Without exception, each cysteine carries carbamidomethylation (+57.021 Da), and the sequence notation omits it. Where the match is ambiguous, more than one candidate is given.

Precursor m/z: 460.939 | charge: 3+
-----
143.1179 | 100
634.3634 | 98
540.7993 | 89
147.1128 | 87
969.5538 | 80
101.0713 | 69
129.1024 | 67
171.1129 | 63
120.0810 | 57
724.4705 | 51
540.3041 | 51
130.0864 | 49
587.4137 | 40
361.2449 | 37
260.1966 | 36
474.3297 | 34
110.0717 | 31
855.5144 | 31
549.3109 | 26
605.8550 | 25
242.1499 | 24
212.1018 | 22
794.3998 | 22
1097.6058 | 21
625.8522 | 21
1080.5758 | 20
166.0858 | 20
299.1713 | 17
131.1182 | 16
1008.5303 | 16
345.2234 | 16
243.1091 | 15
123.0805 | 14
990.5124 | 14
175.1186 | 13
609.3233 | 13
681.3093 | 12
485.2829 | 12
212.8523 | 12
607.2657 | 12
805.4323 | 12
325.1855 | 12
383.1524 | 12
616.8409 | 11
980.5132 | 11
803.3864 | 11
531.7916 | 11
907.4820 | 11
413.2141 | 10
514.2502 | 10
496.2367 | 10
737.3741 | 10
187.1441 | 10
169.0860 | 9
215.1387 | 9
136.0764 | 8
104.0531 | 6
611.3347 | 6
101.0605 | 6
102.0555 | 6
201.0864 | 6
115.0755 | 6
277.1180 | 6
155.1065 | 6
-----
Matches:
  LGLQNMHLLTLK (very strong, 99%)
PTMs: none
Formula: C62H109N17O16S
Monoisotopic mass: 1379.7959 Da
Intensity explained: 76%
Taxon: Homo sapiens
Peak annotations: 147.11 is y1, 260.20 is y2, 361.24 is y3, 474.33 is y4, 587.41 is y5, 724.47 is y6, 855.51 is y7, 969.55 is y8, 485.28 is y8^2, 1097.61 is y9, 549.31 is y9^2, 605.86 is y10^2, 634.36 is y11^2, 171.11 is b2, 794.40 is b7, 907.48 is b8, 129.10 is y1-H2O, 130.09 is y1-NH3, 540.30 is y9-H2O^2, 540.80 is y9-NH3^2, 625.85 is y11-NH3^2, 143.12 is a2, 187.14 is internal LT-CO, 215.14 is internal LT, 242.15 is internal LQ, 243.11 is internal QN, 299.17 is internal GLQ, 383.15 is internal NMH, 413.21 is internal GLQN, 496.24 is internal NMHL, 101.07 is Q immonium, 104.05 is M immonium, 110.07 is H immonium

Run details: The sample derives from Homo sapiens. Sample details: material: lung tissue; clinical group: lung adenocarcinoma tumor; method: nanoLC-MS/MS, Q Exactive Plus, data-dependent, label-free. The spectra were recorded with HCD fragmentation.